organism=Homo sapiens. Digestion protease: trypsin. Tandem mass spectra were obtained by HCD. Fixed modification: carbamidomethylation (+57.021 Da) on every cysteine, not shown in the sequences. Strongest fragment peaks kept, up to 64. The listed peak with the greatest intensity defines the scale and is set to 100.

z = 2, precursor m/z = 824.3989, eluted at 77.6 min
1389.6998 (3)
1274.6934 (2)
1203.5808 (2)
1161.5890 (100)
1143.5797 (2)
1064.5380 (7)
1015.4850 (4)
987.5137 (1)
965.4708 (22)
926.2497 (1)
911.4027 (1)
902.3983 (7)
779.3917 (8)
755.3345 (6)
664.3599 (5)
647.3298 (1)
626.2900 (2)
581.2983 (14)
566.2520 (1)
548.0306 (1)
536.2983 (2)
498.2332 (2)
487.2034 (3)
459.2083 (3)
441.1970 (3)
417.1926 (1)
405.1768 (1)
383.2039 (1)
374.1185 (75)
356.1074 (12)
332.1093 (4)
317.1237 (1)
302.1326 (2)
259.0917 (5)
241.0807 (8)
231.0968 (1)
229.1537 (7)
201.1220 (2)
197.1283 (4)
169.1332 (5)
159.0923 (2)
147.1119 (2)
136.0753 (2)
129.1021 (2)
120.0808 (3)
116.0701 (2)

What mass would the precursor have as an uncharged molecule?
It comes to 1646.783 Da, via (m/z − 1.00728) × 2.

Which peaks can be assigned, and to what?
y1 +K	147.1119
y5	664.3599
y6 +D	779.3917
y7 +W	965.4708
y8 +V	1064.5380
y9 +P	1161.5890
y9 2+	581.2983
y11 +DI	1389.6998
b2 +[+42.0106]-TD	259.0917
b3 +D	374.1185
b4 +I	487.2034
y1-H2O	129.1021
y9-H2O	1143.5797
b2-H2O	241.0807
b3-H2O	356.1074
a1	116.0701
a2	231.0968
a4	459.2083
int PV-CO	169.1332
int PV	197.1283
int PVW	383.2039
int QEF	405.1768
int DDIP	441.1970
int PVWD	498.2332
int PVWDQ	626.2900
int PVWDQE	755.3345
imm F	120.0808
imm W	159.0923

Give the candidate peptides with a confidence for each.
[+42.0106]-TDDIPVWDQEFLK
Match confidence: very high
Also possible: -

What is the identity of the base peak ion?
Ion y9 is the peak at m/z 1161.5890: the last 9 residues (PVWDQEFLK), charge 1+.

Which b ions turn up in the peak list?
b2, b3 and b4.